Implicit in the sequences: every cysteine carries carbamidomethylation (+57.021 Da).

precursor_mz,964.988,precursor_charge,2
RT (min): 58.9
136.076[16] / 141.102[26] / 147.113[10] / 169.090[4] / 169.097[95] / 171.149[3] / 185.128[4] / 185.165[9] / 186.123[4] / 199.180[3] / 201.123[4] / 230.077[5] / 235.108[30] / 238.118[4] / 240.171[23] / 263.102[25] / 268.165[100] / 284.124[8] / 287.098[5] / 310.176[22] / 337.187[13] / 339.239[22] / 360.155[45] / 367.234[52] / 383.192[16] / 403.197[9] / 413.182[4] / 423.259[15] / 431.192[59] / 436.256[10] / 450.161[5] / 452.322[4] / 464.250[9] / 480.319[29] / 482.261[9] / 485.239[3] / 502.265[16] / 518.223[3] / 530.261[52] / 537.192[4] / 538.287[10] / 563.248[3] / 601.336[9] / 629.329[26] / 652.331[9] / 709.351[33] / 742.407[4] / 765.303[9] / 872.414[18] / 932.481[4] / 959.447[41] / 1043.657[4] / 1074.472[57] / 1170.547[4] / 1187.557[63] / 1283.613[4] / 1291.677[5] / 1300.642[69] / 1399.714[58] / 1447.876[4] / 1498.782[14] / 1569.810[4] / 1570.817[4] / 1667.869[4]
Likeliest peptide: DFPAVVIIDSYGNDLYK
Match probability: 99%
Could also be: -
Modified residues: none
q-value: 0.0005
From protein: Hydro-lyase, Fe-S type, tartrate/fumarate subfamily, beta subunit (Cthe_3091, A3DK07)
Residues: 158-174
Taxon: Acetivibrio thermocellus
Observed mass: 1927.961 Da
Order not fixed by the main ion series: D1-F2
Ions assigned: 147.113 = y1+, 310.176 = y2+, 423.259 = y3+, 538.287 = y4+, 652.331 = y5+, 709.351 = y6+, 872.414 = y7+, 959.447 = y8+, 1074.472 = y9+, 1187.557 = y10+, 1300.642 = y11+, 1399.714 = y12+, 1498.782 = y13+, 1569.810 = y14+, 263.102 = b2+, 360.155 = b3+, 431.192 = b4+, 530.261 = b5+, 629.329 = b6+, 742.407 = b7+, 1283.613 = y11-NH3+, 413.182 = b4-H2O+, 235.108 = a2+, 403.197 = a4+, 502.265 = a5+, 601.336 = a6+, 141.102 = internal PA-CO, 169.097 = internal PA, 230.077 = internal ND, 268.165 = internal PAV, 287.098 = internal GND, 367.234 = internal PAVV, 450.161 = internal YGND, 480.319 = internal PAVVI, 136.076 = imm(Y), 1570.817 = y14+ M+1

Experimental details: Recorded for this sample: organism: SEM1b microbial consortium (Ruminiclostridium thermocellum, Coprothermobacter proteolyticus, Methanothermobacter thermautotrophicus and others); material: cells from culture; medium: spruce cellulose medium; time: 13 h. The peptides result from digestion with trypsin. How were the spectra acquired? On Q Exactive, using HCD.